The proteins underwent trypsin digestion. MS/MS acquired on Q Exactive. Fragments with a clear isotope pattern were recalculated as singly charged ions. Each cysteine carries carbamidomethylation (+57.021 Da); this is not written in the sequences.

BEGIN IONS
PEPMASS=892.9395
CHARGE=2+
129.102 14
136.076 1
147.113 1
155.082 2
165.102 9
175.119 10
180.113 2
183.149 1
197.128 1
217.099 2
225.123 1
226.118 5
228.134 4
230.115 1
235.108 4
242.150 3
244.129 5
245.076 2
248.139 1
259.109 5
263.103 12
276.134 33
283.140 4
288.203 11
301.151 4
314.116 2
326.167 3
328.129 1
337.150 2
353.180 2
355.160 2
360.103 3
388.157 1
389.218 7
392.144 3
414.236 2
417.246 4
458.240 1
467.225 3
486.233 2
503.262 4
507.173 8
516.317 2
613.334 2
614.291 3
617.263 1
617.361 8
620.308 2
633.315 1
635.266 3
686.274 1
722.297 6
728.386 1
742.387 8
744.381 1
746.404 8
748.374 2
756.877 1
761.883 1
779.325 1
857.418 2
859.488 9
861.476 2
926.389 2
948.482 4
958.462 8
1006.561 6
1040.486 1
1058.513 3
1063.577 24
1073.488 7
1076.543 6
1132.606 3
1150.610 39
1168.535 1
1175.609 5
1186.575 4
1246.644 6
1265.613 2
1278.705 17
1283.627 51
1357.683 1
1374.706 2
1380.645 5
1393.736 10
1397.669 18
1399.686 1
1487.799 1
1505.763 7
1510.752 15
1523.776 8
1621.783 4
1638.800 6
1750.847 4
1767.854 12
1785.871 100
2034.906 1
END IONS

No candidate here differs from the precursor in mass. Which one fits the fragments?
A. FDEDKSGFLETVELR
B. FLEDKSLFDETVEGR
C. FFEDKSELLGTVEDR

FDEDKSGFLETVELR, labeled A. b and y ion matches: 19 for A, 2 for B and 3 for C.

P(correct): 0.99
Explained peaks: 175.119 = y(1)+, 235.108 = a(2)+, 263.103 = b(2)+, 288.203 = y(2)+, 360.103 = internal-DED, 392.144 = b(3)+, 417.246 = y(3)+, 507.173 = b(4)+, 516.317 = y(4)+, 617.361 = y(5)+, 635.266 = b(5)+, 722.297 = b(6)+, 746.404 = y(6)+, 779.325 = b(7)+, 859.488 = y(7)+, 926.389 = b(8)+, 1006.561 = y(8)+, 1063.577 = y(9)+, 1132.606 = y(10)-H2O+, 1150.610 = y(10)+, 1278.705 = y(11)+, 1393.736 = y(12)+